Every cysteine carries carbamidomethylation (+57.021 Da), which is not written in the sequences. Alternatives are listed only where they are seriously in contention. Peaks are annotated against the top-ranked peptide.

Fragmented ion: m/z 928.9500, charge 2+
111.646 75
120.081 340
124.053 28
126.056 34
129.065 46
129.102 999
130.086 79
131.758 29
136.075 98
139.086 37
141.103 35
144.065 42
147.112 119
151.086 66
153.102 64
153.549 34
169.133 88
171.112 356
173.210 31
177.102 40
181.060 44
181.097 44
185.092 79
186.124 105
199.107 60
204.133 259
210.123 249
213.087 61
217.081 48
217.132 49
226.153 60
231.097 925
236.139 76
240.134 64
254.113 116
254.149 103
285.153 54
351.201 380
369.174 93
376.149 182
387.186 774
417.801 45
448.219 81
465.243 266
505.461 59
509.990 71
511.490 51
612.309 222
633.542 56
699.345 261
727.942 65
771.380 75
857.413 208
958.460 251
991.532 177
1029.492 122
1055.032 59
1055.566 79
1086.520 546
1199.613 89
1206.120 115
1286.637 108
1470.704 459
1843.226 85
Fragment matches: 120.08 is imm. F | 129.07 is int GA | 129.10 is y1-H2O | 130.09 is y1-NH3 | 147.11 is y1 | 171.11 is b1 | 185.09 is int PS | 186.12 is y2-H2O | 204.13 is y2 | 213.09 is int DP | 217.08 is int TD | 254.15 is b2-H2O | 351.20 is y3 | 369.17 is b3-H2O | 387.19 is b3 | 448.22 is y4-NH3 | 465.24 is y4 | 612.31 is y5 | 699.35 is y6 | 771.38 is b7 | 857.41 is y8 | 958.46 is y9 | 1029.49 is y10 | 1086.52 is y11 | 1199.61 is y12 | 1286.64 is y13 | 1470.70 is y15
Suggested sequence: [Acetyl]-KTDPSSLGATSASFNFGK
Confidence in the match: 0.99
Next best: none
Chemical formula: C81H125N21O29 | Theoretical neutral mass: 1855.8952 Da | Bonds covered: 14 of 17 | Source protein: Nuclear pore complex protein Nup50 (NUP50, Q9UKX7) | Protein positions: 258-275 | Organism: Homo sapiens | Observed mass: 1855.885 Da

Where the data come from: The analysed material came from Homo sapiens. Proteins were proteolysed with trypsin. Peptide fragmentation: HCD.